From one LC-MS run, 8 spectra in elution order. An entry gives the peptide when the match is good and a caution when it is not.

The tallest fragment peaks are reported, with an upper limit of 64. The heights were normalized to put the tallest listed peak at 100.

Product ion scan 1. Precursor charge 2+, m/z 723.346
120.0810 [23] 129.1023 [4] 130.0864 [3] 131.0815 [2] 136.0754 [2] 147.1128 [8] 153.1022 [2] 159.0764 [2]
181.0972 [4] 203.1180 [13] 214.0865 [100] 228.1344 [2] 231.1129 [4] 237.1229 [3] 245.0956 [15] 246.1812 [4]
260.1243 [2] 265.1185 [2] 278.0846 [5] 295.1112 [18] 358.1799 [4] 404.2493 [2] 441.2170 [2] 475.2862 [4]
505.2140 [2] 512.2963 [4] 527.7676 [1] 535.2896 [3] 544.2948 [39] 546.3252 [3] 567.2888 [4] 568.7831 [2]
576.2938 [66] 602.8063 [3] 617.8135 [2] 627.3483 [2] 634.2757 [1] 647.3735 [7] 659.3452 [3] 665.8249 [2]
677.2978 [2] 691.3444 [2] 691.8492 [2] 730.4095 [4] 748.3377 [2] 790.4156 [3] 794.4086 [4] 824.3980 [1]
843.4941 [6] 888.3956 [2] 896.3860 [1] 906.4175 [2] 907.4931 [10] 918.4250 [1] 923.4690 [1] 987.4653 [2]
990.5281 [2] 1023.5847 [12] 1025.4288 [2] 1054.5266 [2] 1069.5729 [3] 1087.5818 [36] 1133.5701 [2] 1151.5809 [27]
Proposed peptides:
1. FM(ox)PMLM(diox)TAAGTVK [tentative]
2. FM(ox)PM(diox)LMTAAGTVK [doubtful]
Too few site-determining ions to place the modification firmly.
What each peak is (first sequence):
mz,ion
147.1128,y1
246.1812,y2
404.2493,y4
475.2862,y5
546.3252,y6
647.3735,y7
1054.5266,y10
527.7676,y10++
1151.5809,y11
576.2938,y11++
295.1112,b2
129.1023,y1-H2O
130.0864,y1-NH3
1133.5701,y11-H2O
567.2888,y11-H2O++
231.1129,b2-CH4SO
691.3444,parent-CH4SO++
505.2140,int PMLM(diox)
677.2978,int PMLM(diox)TA
120.0810,F immonium
691.8492,parent-CH4SO++ isotope

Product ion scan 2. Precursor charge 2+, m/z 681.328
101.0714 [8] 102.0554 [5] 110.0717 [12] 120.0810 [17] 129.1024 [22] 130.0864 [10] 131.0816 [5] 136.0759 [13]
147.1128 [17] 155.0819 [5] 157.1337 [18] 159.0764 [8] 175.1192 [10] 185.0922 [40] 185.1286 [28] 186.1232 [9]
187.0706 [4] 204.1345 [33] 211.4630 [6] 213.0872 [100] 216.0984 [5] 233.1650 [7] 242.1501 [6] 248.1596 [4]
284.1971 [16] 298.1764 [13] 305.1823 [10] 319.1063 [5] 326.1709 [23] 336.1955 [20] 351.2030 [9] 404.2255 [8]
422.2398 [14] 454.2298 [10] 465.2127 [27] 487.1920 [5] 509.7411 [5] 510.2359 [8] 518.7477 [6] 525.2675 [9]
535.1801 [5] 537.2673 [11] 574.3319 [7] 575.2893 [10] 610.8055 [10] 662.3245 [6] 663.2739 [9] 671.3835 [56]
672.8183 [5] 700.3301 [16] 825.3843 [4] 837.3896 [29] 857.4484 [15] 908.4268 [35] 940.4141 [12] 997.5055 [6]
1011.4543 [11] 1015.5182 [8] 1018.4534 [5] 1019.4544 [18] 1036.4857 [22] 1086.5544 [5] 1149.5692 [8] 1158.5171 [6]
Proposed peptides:
1. (+26)-DAIQAHYDAFGK [fairly confident]
Modified residues: an acetaldehyde adduct on the N-terminus; Explained intensity: 72%; Source protein: DUF2059 domain-containing protein (H16_A0790, Q0KDI4); Order taken from the database: none
What each peak is:
mz,ion
147.1128,y1
204.1345,y2
351.2030,y3
422.2398,y4
537.2673,y5
700.3301,y6
837.3896,y7
908.4268,y8
1036.4857,y9
518.7477,y9++
1149.5692,y10
575.2893,y10++
610.8055,y11++
213.0872,b2
326.1709,b3
454.2298,b4
525.2675,b5
662.3245,b6
825.3843,b7
940.4141,b8
1011.4543,b9
1158.5171,b10
129.1024,y1-H2O
130.0864,y1-NH3
186.1232,y2-H2O
1019.4544,y9-NH3
509.7411,y9-H2O++
510.2359,y9-NH3++
185.0922,a2
298.1764,a3
672.8183,parent-NH3++
157.1337,int AI-CO
159.0764,int DA-CO
185.1286,int AI
187.0706,int DA
242.1501,int IQ
487.1920,int AHYD
101.0714,Q immonium
110.0717,H immonium
120.0810,F immonium
136.0759,Y immonium

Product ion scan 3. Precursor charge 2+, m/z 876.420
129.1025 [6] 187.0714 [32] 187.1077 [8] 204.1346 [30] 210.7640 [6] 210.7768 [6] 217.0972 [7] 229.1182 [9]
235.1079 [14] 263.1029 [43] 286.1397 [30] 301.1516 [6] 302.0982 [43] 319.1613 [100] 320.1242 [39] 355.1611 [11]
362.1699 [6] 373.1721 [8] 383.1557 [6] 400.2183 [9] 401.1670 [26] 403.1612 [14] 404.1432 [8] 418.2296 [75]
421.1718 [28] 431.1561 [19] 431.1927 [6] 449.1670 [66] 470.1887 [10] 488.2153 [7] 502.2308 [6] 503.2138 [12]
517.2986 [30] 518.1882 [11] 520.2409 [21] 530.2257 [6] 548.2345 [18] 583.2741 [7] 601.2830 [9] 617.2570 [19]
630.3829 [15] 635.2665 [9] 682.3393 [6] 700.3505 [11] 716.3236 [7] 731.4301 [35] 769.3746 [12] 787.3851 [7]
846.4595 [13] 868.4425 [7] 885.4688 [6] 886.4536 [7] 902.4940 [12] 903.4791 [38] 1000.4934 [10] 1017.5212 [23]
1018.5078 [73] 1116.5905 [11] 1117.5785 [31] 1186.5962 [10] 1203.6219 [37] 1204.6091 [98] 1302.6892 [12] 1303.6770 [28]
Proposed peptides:
1. FDGEVSVDGN(deam)TLVVN(deam)GK [confident]
Modified residues: deamidation on N10 and deamidation on N15; Explained intensity: 80%; Source protein: Glyceraldehyde-3-phosphate dehydrogenase (gapA, Q0K700); Order taken from the database: F1-D2, G16-K17
What each peak is:
mz,ion
204.1346,y2
319.1613,y3
418.2296,y4
517.2986,y5
630.3829,y6
731.4301,y7
846.4595,y8
903.4791,y9
1018.5078,y10
1117.5785,y11
1204.6091,y12
1303.6770,y13
263.1029,b2
320.1242,b3
449.1670,b4
548.2345,b5
635.2665,b6
129.1025,y1-H2O
187.1077,y2-NH3
301.1516,y3-H2O
400.2183,y4-H2O
885.4688,y9-H2O
886.4536,y9-NH3
1000.4934,y10-H2O
1186.5962,y12-H2O
431.1561,b4-H2O
530.2257,b5-H2O
617.2570,b6-H2O
716.3236,b7-H2O
235.1079,a2
421.1718,a4
520.2409,a5
187.0714,int GE
229.1182,int EV
286.1397,int GEV
302.0982,int DGE
373.1721,int GEVS
401.1670,int DGEV

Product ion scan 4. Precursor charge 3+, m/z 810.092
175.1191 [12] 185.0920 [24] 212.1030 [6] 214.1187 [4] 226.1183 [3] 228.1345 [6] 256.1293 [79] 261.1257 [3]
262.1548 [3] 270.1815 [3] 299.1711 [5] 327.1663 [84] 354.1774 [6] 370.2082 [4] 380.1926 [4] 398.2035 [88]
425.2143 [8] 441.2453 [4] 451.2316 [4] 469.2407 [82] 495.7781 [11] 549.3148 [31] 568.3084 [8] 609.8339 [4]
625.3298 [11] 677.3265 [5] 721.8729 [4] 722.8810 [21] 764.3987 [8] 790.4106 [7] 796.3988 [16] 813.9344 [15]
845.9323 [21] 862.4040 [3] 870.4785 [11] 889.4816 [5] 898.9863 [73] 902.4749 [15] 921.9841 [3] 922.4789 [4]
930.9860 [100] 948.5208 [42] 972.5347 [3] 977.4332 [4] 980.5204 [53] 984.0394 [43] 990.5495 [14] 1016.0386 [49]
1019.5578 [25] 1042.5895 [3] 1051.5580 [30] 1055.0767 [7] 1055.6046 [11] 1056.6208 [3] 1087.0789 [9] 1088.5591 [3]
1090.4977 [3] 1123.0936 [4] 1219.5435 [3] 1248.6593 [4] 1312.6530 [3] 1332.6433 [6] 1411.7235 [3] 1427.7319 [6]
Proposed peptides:
1. (+26)-TGAAAAVGLVM(ox)PELDGRLDGFAVR [fairly confident]
Modified residues: an acetaldehyde adduct on the N-terminus and oxidation on M11; Explained intensity: 91%; Order taken from the database: T1-G2, P12-E13, L14-D15, G16-D19, G20-V23
What each peak is:
mz,ion
175.1191,y1
549.3148,y5
990.5495,y9
495.7781,y9++
609.8339,y11++
722.8810,y13++
796.3988,y14++
845.9323,y15++
902.4749,y16++
930.9860,y17++
980.5204,y18++
1016.0386,y19++
1051.5580,y20++
1087.0789,y21++
185.0920,b2
256.1293,b3
327.1663,b4
398.2035,b5
469.2407,b6
568.3084,b7
625.3298,b8
972.5347,y9-H2O
1427.7319,y13-NH3
764.3987,y14-CH4SO++
813.9344,y15-CH4SO++
870.4785,y16-CH4SO++
898.9863,y17-CH4SO++
921.9841,y17-H2O++
922.4789,y17-NH3++
948.5208,y18-CH4SO++
984.0394,y19-CH4SO++
1019.5578,y20-CH4SO++
1055.0767,y21-CH4SO++
380.1926,b5-H2O
451.2316,b6-H2O
228.1345,a3
299.1711,a4
370.2082,a5
441.2453,a6
214.1187,int AAA
270.1815,int VGL

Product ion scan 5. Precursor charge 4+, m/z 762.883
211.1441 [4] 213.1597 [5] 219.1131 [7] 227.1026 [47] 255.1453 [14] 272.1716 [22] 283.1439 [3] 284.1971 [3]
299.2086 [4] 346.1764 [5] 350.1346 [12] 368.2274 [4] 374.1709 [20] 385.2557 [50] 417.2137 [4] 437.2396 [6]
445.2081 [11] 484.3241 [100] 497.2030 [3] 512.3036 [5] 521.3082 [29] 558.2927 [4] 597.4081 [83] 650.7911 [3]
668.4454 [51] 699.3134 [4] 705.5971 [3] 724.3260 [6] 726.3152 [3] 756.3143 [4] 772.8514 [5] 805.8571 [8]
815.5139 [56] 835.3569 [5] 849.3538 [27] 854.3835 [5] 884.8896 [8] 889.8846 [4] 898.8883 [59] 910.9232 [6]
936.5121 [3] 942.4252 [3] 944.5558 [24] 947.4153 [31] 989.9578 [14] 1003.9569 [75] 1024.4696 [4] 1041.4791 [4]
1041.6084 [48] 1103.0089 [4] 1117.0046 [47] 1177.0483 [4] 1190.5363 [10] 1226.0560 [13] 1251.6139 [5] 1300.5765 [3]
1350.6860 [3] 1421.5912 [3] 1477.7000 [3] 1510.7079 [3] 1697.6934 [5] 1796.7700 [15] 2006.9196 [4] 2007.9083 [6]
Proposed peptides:
1. GEYFC(cam)VAEDGHRFEVPIPEFALVLPR picked at isotope +1 [confident]
Modified residues: carbamidomethylation on C5; Explained intensity: 88%; Source protein: Protein ApaG (apaG, Q0K6I6); Order taken from the database: G1-Y3, C5-R12, F13-E14, P25-R26
What each peak is:
mz,ion
272.1716,y2
385.2557,y3
484.3241,y4
597.4081,y5
299.2086,y5++
668.4454,y6
815.5139,y7
944.5558,y8
1041.6084,y9
521.3082,y9++
350.1346,b3
497.2030,b4
1421.5912,b12
1697.6934,b14
849.3538,b14++
1796.7700,b15
898.8883,b15++
947.4153,b16++
2006.9196,b17
1003.9569,b17++
1117.0046,b19++
1190.5363,b20++
1226.0560,b21++
255.1453,y2-NH3
368.2274,y3-NH3
512.3036,y9-H2O++
889.8846,b15-H2O++
211.1441,int PI
213.1597,int LV
219.1131,int FA
227.1026,int PE
284.1971,int ALV
374.1709,int PEF
437.2396,int PIPE
445.2081,int PEFA
558.2927,int PEFAL
2007.9083,b17 isotope

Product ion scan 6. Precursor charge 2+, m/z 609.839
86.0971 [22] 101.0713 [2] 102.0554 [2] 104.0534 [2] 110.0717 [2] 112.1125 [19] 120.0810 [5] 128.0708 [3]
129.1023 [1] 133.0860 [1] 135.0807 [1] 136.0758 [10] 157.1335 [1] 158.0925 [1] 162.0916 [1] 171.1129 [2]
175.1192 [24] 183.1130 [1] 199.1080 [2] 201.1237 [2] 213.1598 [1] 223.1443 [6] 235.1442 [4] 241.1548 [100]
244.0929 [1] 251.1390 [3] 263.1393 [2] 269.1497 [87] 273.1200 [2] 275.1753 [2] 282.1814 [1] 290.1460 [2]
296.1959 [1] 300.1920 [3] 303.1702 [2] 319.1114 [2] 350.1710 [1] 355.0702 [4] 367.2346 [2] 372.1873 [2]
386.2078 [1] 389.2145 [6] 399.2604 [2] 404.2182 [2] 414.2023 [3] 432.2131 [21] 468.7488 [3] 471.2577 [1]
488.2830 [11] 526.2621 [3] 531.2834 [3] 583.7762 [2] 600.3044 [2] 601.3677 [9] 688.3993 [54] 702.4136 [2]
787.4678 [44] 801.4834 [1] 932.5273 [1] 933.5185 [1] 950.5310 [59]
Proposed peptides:
1. (+26)-ELYVSLVVDR [fairly confident]
Modified residues: an acetaldehyde adduct on the N-terminus; Explained intensity: 87%; Source protein: Succinate--CoA ligase [ADP-forming] subunit beta (sucC, Q0KE75); Order taken from the database: E1-L2
What each peak is:
mz,ion
175.1192,y1
290.1460,y2
389.2145,y3
488.2830,y4
601.3677,y5
688.3993,y6
787.4678,y7
950.5310,y8
269.1497,b2
432.2131,b3
531.2834,b4
158.0925,y1-NH3
273.1200,y2-NH3
372.1873,y3-NH3
471.2577,y4-NH3
932.5273,y8-H2O
251.1390,b2-H2O
414.2023,b3-H2O
600.3044,b5-H2O
128.0708,a1
241.1548,a2
404.2182,a3
183.1130,int SL-H2O
201.1237,int SL
213.1598,int LV
235.1442,int YV-CO
263.1393,int YV
282.1814,int VSL-H2O
300.1920,int VSL
350.1710,int YVS
399.2604,int VSLV
86.0971,L/I immonium
102.0554,E immonium
136.0758,Y immonium

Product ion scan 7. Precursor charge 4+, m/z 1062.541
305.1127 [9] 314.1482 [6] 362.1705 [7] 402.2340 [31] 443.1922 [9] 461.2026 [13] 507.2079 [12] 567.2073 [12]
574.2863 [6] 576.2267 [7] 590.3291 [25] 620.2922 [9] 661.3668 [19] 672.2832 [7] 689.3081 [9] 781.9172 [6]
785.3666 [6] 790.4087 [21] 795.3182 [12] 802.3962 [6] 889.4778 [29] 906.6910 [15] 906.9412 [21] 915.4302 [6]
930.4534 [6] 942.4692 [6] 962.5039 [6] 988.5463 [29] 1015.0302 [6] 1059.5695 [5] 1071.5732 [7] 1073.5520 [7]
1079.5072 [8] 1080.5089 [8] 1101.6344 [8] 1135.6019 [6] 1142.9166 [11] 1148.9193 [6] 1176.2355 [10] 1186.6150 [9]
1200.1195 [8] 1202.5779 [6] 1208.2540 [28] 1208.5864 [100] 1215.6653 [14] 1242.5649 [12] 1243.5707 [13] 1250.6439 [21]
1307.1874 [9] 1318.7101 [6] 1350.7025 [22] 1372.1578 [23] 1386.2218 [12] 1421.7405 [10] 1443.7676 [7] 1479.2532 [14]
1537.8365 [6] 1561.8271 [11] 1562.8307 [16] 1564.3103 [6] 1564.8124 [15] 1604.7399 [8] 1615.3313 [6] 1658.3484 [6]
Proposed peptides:
1. MMANQLLQSTGLDAASLTEQLDAIKDDIGKYEVYGTTLK picked at isotope +2 [fairly confident]
Modified residues: none; Explained intensity: 24%; Source protein: Conjugal transfer protein TrbJ (trbJ, Q7WWX9); Order taken from the database: M1-Q5, S9-T10, G11-L12, D22-K30, Y31-K39
What each peak is:
mz,ion
1073.5520,y9
1015.0302,y18++
1071.5732,y19++
1135.6019,y20++
1200.1195,y21++
1250.6439,y22++
1307.1874,y23++
1350.7025,y24++
1386.2218,y25++
1421.7405,y26++
1479.2532,y27++
1564.3103,y29++
1658.3484,y31++
576.2267,b5
689.3081,b6
802.3962,b7
930.4534,b8
672.2832,b6-NH3
785.3666,b7-NH3
314.1482,int ANQ
1564.8124,y29++ isotope

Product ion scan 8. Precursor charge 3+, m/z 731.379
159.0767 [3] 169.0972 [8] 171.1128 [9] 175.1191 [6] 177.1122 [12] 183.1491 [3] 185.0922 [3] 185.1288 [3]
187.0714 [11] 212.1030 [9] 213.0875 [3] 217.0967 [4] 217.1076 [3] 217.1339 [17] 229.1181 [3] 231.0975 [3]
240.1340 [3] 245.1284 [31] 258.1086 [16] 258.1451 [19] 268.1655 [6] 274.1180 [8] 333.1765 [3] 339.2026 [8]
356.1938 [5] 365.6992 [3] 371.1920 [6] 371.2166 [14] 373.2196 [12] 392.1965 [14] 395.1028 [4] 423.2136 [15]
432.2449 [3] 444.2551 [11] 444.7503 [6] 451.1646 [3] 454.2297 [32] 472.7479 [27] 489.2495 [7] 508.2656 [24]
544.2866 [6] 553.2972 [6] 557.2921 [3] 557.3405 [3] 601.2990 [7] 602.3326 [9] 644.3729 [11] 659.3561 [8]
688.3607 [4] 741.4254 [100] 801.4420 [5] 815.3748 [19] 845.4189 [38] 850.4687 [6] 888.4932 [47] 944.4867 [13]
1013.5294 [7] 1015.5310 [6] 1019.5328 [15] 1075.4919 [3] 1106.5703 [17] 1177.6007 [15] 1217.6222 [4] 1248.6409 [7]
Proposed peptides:
1. (+26)-FAFPLGADVAASMFPSLAPTR [leaning]
What each peak is:
mz,ion
175.1191,y1
373.2196,y3
444.2551,y4
557.3405,y5
644.3729,y6
741.4254,y7
371.2166,y7++
888.4932,y8
444.7503,y8++
1019.5328,y9
1106.5703,y10
1177.6007,y11
1248.6409,y12
245.1284,b2
392.1965,b3
489.2495,b4
602.3326,b5
659.3561,b6
845.4189,b8
944.4867,b9
1015.5310,b10
356.1938,y3-NH3
217.1339,a2
159.0767,int AS
169.0972,int AP
171.1128,int LG
185.0922,int PS
185.1288,int LA
187.0714,int AD
268.1655,int PLG
339.2026,int PLGA
454.2297,int PLGAD
553.2972,int PLGADV

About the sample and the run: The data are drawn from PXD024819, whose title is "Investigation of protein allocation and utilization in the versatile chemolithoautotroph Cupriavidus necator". Sample from Cupriavidus necator H16. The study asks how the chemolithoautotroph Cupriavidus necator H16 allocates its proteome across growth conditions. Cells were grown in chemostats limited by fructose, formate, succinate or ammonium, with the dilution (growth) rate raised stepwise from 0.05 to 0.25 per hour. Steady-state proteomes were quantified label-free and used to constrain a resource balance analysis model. Conditions of this sample: strain: H16 (DSM 428); genome: GCA_000009285.2; material: whole cells; setting: chemostat steady state; medium: minimal medium, ammonium limitation (fructose carbon source); dilution rate: 0.25 per hour. Digestion was done with trypsin. Fragmentation: HCD; instrument: Q Exactive HF.